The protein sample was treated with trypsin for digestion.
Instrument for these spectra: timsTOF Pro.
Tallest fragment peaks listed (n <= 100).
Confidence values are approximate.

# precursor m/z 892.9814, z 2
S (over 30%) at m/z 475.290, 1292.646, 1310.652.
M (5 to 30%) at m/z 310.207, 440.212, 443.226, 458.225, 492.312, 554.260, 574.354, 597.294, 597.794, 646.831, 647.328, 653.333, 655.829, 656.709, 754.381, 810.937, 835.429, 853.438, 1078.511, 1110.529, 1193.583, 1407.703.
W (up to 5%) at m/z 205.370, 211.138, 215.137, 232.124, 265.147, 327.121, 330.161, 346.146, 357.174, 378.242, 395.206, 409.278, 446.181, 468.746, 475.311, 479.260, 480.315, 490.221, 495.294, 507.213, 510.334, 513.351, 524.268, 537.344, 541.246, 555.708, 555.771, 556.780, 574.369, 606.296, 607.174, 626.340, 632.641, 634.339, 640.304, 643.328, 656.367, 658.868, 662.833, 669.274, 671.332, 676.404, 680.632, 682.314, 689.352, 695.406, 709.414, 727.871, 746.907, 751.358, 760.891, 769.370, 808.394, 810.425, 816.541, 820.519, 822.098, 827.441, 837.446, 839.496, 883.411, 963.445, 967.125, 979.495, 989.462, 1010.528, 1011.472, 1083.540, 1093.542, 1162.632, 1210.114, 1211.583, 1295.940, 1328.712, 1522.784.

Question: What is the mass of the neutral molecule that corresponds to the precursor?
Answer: Applying (m/z − 1.00728) × 2 yields 1783.948 Da.

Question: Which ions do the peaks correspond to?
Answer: 378.242 [y3 +LVF] | 475.290 [y4 +P] | 574.354 [y5 +V] | 215.137 [b2 +TL] | 330.161 [b3 +D] | 458.225 [b5 +GA] | 769.370 [b8 +PVD] | 883.411 [b10 +GG] | 1011.472 [b11 +Q] | 1110.529 [b12 +V] | 1211.583 [b13 +T] | 1310.652 [b14 +V] | 1407.703 [b15 +P] | 440.212 [b5-H2O] | 751.358 [b8-H2O] | 1193.583 [b13-H2O] | 1292.646 [b14-H2O] | 357.174 [LDGA internal] | 409.278 [VPLV internal]

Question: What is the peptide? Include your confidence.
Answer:
1. TLDGAPVDGGQVTVPLVF (prob. 90%)

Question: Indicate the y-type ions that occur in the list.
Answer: y3, y4 and y5.

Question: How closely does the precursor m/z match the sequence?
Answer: The computed m/z is 892.9751; the error is therefore +7.1 ppm.